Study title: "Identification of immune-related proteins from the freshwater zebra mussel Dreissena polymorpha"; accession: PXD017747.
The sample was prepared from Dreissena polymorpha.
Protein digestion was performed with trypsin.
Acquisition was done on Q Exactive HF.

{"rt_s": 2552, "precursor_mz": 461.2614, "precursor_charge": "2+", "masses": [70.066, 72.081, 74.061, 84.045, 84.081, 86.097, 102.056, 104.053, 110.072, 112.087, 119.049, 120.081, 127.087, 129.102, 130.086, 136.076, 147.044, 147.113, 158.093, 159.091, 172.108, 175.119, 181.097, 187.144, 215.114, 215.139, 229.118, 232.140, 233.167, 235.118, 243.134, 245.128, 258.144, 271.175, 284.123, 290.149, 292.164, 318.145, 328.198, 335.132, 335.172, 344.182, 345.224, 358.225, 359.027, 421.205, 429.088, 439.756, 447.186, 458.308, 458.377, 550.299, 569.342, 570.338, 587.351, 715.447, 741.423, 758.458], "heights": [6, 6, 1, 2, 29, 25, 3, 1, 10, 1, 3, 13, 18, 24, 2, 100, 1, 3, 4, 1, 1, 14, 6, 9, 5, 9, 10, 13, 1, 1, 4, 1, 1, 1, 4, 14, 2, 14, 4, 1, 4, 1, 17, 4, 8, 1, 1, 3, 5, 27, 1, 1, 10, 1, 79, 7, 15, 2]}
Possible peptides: {"(carb)-YKELLGR": "weak, 45%", "YK(carb)ELLGR": "weak, 40%"}
Positional isomers that this scan does not fully resolve.
Protein: NTR domain-containing protein (DPMN_186243, A0A9D4I807)
Residues: 250-256
Taxon: Dreissena polymorpha
What each peak is for the first candidate: Y immonium at 136.076, y5 at 587.351, K-NH3 immonium at 84.081, y4 at 458.308, L/I immonium at 86.097, y3 at 345.224, b2-NH3 at 318.145, y1 at 175.119, y2 at 232.140, y5-H2O at 569.342, internal EL-CO at 215.139, y6 at 715.447, y2-NH3 at 215.114, b3-NH3 at 447.186, y6²⁺ at 358.225, b2 at 335.172, internal EL at 243.134, y3-NH3 at 328.198, y1-NH3 at 158.093, E immonium at 102.056, E-H2O immonium at 84.045, R-NH3 immonium at 112.087, internal KE at 258.144